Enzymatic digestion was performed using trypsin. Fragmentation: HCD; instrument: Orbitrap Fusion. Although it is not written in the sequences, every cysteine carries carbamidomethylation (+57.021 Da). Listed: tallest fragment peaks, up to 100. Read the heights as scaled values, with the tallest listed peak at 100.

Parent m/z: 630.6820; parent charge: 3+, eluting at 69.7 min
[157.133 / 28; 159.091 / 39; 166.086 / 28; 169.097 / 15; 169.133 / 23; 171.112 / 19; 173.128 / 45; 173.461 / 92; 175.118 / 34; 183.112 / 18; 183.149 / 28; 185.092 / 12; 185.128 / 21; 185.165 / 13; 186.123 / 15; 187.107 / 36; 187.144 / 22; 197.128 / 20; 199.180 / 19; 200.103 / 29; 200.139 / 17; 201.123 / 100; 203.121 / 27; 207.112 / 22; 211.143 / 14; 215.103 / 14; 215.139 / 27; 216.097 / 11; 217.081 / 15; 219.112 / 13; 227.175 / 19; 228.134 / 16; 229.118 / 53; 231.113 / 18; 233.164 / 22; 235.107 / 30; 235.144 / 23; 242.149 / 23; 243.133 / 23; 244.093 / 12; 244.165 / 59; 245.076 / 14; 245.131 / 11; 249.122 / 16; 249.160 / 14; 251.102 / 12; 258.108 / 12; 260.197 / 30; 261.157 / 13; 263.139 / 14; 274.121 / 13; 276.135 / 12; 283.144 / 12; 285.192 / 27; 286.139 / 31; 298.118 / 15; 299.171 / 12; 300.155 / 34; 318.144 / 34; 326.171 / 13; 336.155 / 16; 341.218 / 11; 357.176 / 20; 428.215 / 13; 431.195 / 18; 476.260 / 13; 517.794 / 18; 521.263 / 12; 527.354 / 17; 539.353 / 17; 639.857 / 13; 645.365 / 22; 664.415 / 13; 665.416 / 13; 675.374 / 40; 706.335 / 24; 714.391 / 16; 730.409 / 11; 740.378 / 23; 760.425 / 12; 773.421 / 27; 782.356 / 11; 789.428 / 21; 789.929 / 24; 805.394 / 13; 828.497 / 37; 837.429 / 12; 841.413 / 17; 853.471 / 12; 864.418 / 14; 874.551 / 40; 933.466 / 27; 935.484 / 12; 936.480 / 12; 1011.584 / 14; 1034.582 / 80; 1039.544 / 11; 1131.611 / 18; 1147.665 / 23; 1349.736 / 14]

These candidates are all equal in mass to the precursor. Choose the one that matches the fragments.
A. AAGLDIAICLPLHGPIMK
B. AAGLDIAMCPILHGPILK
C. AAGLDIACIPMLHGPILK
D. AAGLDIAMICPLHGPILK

Candidate D.

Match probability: 0.99
Fragment matches: y9 = 1034.582 | y12++ = 675.374 | y8 = 874.551 | y2 = 260.197 | b3 = 200.103 | y14++ isotope = 789.929 | y10 = 1147.665 | y3++ = 187.144 | y14++ = 789.428 | y9++ = 517.794 | y5 = 527.354 | y12 = 1349.736 | y11++ = 639.857 | y6 = 664.415 | b5 = 428.215